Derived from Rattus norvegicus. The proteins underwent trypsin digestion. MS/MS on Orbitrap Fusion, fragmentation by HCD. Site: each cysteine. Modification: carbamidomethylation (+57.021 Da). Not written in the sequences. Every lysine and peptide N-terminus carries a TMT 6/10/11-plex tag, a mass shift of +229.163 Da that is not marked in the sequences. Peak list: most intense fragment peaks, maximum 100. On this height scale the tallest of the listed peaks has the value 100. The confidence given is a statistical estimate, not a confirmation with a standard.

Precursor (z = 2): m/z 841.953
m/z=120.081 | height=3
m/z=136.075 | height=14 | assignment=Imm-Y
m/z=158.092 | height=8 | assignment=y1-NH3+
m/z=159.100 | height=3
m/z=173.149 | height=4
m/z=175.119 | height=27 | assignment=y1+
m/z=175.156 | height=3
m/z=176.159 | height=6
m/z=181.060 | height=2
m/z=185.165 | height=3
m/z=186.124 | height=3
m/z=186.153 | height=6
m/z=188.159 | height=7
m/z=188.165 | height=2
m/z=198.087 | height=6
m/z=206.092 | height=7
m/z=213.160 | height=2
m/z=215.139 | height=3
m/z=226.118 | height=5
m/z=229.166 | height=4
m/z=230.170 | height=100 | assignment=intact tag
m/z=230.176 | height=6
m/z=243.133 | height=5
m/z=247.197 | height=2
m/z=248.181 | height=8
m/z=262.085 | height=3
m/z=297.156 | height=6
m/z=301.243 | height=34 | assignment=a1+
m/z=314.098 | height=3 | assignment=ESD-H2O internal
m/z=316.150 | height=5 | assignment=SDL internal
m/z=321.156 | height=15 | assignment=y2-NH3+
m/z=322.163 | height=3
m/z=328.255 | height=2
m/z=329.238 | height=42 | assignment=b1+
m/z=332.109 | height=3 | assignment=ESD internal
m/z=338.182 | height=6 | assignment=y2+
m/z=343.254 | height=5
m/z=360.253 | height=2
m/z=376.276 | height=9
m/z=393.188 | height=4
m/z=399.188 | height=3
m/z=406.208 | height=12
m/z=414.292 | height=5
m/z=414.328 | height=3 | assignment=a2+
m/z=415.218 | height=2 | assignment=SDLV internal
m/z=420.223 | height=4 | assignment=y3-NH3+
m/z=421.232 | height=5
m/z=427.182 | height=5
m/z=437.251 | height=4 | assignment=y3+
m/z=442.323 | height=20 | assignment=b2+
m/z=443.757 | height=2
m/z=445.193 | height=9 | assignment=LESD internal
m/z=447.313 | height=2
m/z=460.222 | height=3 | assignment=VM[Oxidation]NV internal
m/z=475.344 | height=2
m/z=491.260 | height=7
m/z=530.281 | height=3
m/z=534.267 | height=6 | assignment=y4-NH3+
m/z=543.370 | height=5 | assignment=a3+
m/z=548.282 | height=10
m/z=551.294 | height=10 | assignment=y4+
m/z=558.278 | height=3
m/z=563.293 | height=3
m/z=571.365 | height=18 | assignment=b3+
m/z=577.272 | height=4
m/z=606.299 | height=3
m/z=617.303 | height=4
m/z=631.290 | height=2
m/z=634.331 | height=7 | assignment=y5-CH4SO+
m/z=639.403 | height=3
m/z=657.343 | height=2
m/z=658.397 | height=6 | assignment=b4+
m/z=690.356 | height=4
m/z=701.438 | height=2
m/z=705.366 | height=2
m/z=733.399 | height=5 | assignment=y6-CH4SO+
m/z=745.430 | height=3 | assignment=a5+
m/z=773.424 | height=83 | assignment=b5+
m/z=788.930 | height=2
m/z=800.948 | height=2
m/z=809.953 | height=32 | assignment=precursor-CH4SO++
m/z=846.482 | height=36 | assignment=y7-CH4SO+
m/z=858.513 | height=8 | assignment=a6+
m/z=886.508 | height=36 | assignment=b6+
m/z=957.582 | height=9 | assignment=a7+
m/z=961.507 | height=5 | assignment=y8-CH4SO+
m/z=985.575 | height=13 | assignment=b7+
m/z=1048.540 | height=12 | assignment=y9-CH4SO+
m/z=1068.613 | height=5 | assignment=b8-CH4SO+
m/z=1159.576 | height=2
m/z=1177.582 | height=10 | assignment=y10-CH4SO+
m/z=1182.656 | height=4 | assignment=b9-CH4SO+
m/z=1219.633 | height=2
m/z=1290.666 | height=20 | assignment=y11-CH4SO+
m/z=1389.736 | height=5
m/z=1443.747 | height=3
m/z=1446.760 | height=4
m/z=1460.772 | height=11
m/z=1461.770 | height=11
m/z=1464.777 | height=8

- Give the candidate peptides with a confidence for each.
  {"VLESDLVM[Oxidation]NVYR": "99%"}

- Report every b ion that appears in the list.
  b1, b2, b3, b4, b5, b6 and b7.

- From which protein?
  Fatty acid synthase (Fasn, P12785), residues 1489 to 1500.

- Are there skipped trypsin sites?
  No missed cleavages.

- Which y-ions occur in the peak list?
  y1, y2, y3 and y4.